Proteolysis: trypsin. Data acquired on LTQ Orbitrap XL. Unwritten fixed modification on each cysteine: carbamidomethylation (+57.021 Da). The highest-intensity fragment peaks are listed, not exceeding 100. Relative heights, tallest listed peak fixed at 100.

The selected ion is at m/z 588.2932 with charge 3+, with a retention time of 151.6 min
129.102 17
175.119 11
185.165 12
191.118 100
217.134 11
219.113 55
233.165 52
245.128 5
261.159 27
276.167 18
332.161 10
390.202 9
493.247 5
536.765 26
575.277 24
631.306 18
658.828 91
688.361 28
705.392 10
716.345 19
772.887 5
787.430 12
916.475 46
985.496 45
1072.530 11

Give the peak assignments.
y1 175.12
y2 276.17
y5 631.31
y8 985.50
y8^2 493.25
y9 1072.53
y9^2 536.77
y11^2 658.83
y12^2 716.35
y13^2 772.89
b2 219.11
a2 191.12
internal PF-CO 217.13
internal FL-CO 233.17
internal PF 245.13
internal FL 261.16
internal PFS 332.16

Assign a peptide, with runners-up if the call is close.
#1 AFLDPFSPEKPEETR	99%